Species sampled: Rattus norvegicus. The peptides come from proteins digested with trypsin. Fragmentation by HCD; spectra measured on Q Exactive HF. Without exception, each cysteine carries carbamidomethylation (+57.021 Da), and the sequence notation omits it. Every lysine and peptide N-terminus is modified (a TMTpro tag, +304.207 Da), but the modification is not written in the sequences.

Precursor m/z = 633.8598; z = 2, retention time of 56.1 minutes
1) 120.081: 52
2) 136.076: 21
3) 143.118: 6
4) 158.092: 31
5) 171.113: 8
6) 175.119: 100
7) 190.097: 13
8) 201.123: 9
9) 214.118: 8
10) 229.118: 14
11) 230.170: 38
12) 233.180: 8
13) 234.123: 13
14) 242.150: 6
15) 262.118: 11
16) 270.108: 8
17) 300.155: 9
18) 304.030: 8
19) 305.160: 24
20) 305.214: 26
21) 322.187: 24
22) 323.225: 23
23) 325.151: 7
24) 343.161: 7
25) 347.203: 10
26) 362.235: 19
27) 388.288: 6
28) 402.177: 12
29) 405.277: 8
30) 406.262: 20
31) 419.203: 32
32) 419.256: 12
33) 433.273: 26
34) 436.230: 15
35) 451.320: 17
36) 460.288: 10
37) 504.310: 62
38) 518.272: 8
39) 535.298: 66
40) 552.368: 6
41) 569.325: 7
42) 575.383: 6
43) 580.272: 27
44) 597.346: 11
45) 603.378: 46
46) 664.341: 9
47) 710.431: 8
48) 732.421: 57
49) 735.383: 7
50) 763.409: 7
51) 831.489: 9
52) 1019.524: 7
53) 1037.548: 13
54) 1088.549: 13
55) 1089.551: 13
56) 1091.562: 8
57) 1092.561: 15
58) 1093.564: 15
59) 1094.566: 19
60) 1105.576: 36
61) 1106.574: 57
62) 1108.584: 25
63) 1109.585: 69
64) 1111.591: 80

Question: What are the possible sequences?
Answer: GAAVEVNFR
Chance of being right: 0.99

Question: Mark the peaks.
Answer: 175.12 y1, 322.19 y2, 436.23 y3, 535.30 y4, 664.34 y5, 763.41 y6, 362.24 b1, 433.27 b2, 504.31 b3, 603.38 b4, 732.42 b5, 831.49 b6, 158.09 y1-NH3, 305.16 y2-NH3, 419.20 y3-NH3, 518.27 y4-NH3, 405.28 a2, 575.38 a4, 143.12 int(AV-CO), 171.11 int(AV), 201.12 int(VE-CO), 214.12 int(VN), 229.12 int(VE), 234.12 int(NF-CO), 242.15 int(AAV), 262.12 int(NF), 300.16 int(AVE), 325.15 int(EVN-H2O), 343.16 int(EVN), 120.08 imm(F), 305.21 whole tag

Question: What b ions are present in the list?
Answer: b1, b2, b3, b4, b5 and b6.

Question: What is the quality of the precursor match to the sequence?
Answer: The theoretical value, m/z 633.8599, yields a relative error of -0.2 ppm.

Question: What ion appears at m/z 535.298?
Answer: m/z 535.298 is assigned as y4, that is, the last 4 residues (VNFR), charge 1+.